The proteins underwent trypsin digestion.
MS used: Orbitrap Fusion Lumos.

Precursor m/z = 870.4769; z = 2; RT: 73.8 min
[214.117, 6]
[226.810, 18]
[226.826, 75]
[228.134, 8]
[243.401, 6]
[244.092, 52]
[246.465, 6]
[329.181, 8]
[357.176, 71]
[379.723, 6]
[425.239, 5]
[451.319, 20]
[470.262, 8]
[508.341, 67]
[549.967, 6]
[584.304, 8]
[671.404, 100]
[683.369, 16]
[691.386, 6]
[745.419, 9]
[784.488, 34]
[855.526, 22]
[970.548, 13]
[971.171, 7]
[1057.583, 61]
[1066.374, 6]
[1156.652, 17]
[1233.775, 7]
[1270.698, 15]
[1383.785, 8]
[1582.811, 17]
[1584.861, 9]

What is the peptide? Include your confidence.
NEILNVSDAIYGK(tmtpro)
Assignment confidence: near certain

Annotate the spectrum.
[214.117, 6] [internal NV]
[226.810, 18] [none]
[226.826, 75] [none]
[228.134, 8] [internal LN]
[243.401, 6] [none]
[244.092, 52] [b2+]
[246.465, 6] [none]
[329.181, 8] [a3+]
[357.176, 71] [b3+]
[379.723, 6] [none]
[425.239, 5] [none]
[451.319, 20] [y1+]
[470.262, 8] [b4+]
[508.341, 67] [y2+]
[549.967, 6] [none]
[584.304, 8] [b5+]
[671.404, 100] [y3+]
[683.369, 16] [b6+]
[691.386, 6] [none]
[745.419, 9] [none]
[784.488, 34] [y4+]
[855.526, 22] [y5+]
[970.548, 13] [y6+]
[971.171, 7] [none]
[1057.583, 61] [y7+]
[1066.374, 6] [none]
[1156.652, 17] [y8+]
[1233.775, 7] [none]
[1270.698, 15] [y9+]
[1383.785, 8] [y10+]
[1582.811, 17] [none]
[1584.861, 9] [none]